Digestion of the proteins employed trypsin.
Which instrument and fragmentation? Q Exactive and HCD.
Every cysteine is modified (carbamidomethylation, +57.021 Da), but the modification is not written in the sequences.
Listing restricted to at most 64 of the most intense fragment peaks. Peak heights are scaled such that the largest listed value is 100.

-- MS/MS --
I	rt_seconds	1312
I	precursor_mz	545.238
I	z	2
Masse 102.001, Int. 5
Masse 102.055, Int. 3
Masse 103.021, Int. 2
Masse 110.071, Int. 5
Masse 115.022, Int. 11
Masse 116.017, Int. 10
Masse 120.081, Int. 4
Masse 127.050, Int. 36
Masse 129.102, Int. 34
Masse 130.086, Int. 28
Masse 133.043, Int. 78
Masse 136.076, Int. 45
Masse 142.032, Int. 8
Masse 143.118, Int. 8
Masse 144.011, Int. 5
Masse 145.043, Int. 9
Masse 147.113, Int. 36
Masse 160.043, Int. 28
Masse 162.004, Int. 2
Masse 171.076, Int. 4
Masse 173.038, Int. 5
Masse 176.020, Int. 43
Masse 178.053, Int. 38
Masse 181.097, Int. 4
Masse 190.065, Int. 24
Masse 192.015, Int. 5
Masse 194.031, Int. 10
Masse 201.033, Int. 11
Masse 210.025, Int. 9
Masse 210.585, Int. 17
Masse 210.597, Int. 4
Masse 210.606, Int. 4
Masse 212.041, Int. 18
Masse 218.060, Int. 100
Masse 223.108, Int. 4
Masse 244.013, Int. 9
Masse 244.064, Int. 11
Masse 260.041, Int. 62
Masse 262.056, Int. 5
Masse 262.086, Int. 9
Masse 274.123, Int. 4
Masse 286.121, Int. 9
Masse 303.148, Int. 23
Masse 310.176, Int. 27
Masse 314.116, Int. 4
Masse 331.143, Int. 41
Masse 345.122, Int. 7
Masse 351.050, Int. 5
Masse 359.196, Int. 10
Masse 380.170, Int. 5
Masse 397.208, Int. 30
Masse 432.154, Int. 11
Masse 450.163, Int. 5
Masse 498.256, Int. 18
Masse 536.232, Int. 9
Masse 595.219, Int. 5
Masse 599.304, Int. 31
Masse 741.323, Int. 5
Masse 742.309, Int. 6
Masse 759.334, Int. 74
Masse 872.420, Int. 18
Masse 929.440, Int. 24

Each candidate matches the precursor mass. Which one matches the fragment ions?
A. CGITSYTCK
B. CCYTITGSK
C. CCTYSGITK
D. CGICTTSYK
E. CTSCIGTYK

D
b and y ions that find a matching peak: 7 for A, 2 for B, 2 for C, 11 for D and 4 for E.

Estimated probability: 99%
Interpreted peaks:
129.102  y1-H2O
130.086  y1-NH3
133.043  a1
136.076  Y immonium
147.113  y1
190.065  a2
218.060  b2
262.086  int CT
274.123  int IC
303.148  a3
310.176  y2
331.143  b3
380.170  y6(2+)
397.208  y3
450.163  int CTTS
498.256  y4
536.232  prec-H2O(2+)
599.304  y5
741.323  y6-H2O
742.309  y6-NH3
759.334  y6
872.420  y7
929.440  y8